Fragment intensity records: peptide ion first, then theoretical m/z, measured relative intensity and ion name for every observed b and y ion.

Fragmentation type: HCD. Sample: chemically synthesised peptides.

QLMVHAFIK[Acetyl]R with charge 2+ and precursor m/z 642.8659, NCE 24
175.119 360 <y(1)>;
242.150 480 <b(2)>;
345.224 140 <y(2)>;
373.190 310 <b(3)>;
407.240 410 <y(6)^2+>;
522.295 490 <y(8)^2+>;
605.377 420 <y(4)>;
609.318 190 <b(5)>;
676.414 529 <y(5)>;
680.355 110 <b(6)>;
813.473 999 <y(6)>;
912.541 410 <y(7)>;
1043.582 450 <y(8)>

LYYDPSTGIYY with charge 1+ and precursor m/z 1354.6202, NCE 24
555.245 40 <b(4)>;
616.298 20 <y(5)>;
652.298 30 <b(5)>;
739.330 80 <b(6)>;
800.383 689 <y(7)>;
840.377 170 <b(7)>;
897.399 200 <b(8)>;
915.409 150 <y(8)>;
1010.483 999 <b(9)>;
1078.473 90 <y(9)>;
1173.546 430 <b(10)>

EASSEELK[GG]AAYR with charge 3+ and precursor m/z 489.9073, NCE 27
175.119 70 <y(1)>;
201.087 40 <b(2)>;
240.632 30 <y(4)^2+>;
338.182 190 <y(2)>;
361.701 509 <y(5)^2+>;
409.219 370 <y(3)>;
418.243 170 <y(6)^2+>;
480.257 999 <y(4)>;
482.764 50 <y(7)^2+>;
504.194 10 <b(5)>;
547.285 50 <y(8)^2+>;
590.801 120 <y(9)^2+>;
633.236 10 <b(6)>;
634.318 160 <y(10)^2+>;
669.836 20 <y(11)^2+>;
722.394 150 <y(5)>;
746.320 10 <b(7)>;
835.478 70 <y(6)>;
964.521 60 <y(7)>;
1093.564 20 <y(8)>

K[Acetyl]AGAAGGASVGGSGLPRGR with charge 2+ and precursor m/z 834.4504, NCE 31
175.119 230 <y(1)>;
242.150 500 <b(2)>;
299.171 999 <b(3)>;
370.208 549 <b(4)>;
441.246 470 <b(5)>;
485.294 210 <y(4)>;
585.821 210 <y(13)^2+>;
614.331 240 <y(14)^2+>;
685.368 210 <y(16)^2+>;
713.879 829 <y(17)^2+>;
742.432 170 <y(7)>;
749.398 619 <y(18)^2+>;
812.426 150 <b(10)>;
856.475 260 <y(9)>;
1170.634 170 <y(13)>;
1227.655 270 <y(14)>

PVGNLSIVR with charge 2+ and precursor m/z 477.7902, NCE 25
175.119 40 <y(1)>;
197.128 290 <b(2)>;
254.150 40 <b(3)>;
274.187 20 <y(2)>;
368.193 40 <b(4)>;
387.271 20 <y(3)>;
429.264 20 <y(8)^2+>;
474.303 160 <y(4)>;
481.277 40 <b(5)>;
587.388 70 <y(5)>;
701.430 60 <y(6)>;
758.452 999 <y(7)>;
857.520 230 <y(8)>

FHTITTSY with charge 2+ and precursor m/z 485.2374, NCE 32
182.081 999 <y(1)>;
269.113 400 <y(2)>;
285.135 559 <b(2)>;
300.661 10 <b(5)^2+>;
386.182 360 <b(3)>;
499.266 80 <b(4)>;
600.314 60 <b(5)>;
701.362 30 <b(6)>;
788.394 20 <b(7)>

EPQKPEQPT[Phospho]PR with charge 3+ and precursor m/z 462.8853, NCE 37
175.119 220 <y(1)>;
227.103 180 <b(2)>;
272.172 999 <y(2)>;
275.623 210 <y(4)^2+>;
355.161 120 <b(3)>;
483.256 50 <b(4)>;
550.238 140 <y(4)>;
709.352 80 <b(6)>

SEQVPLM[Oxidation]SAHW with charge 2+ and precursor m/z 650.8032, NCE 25
217.082 80 <b(2)>;
342.156 30 <y(2)>;
345.140 470 <b(3)>;
429.202 90 <y(7)^2+>;
444.209 190 <b(4)>;
478.737 10 <y(8)^2+>;
500.225 20 <y(4)>;
542.766 30 <y(9)^2+>;
647.261 20 <y(5)>;
760.345 10 <y(6)>;
857.397 999 <y(7)>;
956.466 130 <y(8)>;
1084.524 30 <y(9)>

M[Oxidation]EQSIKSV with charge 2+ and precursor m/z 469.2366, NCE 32
118.086 280 <y(1)>;
205.118 999 <y(2)>;
277.085 539 <b(2)>;
331.198 140 <y(6)^2+>;
333.213 909 <y(3)>;
395.719 90 <y(7)^2+>;
405.144 410 <b(3)>;
492.176 230 <b(4)>;
533.329 330 <y(5)>;
605.260 110 <b(5)>;
661.388 290 <y(6)>;
790.430 120 <y(7)>;
820.387 90 <b(7)>

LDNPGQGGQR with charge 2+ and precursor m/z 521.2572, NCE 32
175.119 40 <y(1)>;
229.118 250 <b(2)>;
303.178 20 <y(2)>;
343.161 120 <b(3)>;
350.180 539 <y(7)^2+>;
360.199 40 <y(3)>;
407.202 140 <y(8)^2+>;
417.220 250 <y(4)>;
497.235 10 <b(5)>;
545.279 150 <y(5)>;
602.300 260 <y(6)>;
699.353 999 <y(7)>;
813.396 210 <y(8)>;
928.423 150 <y(9)>

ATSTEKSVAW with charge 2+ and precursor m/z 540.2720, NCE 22
173.092 430 <b(2)>;
205.097 999 <y(1)>;
276.134 490 <y(2)>;
361.172 20 <b(4)>;
375.203 10 <y(3)>;
402.709 10 <b(8)^2+>;
438.227 40 <b(9)^2+>;
454.230 140 <y(8)^2+>;
462.235 20 <y(4)>;
490.214 40 <b(5)>;
504.753 90 <y(9)^2+>;
590.330 90 <y(5)>;
618.309 20 <b(6)>;
705.341 40 <b(7)>;
719.372 130 <y(6)>;
804.410 320 <b(8)>;
820.420 160 <y(7)>;
875.447 879 <b(9)>;
907.452 649 <y(8)>;
1008.500 10 <y(9)>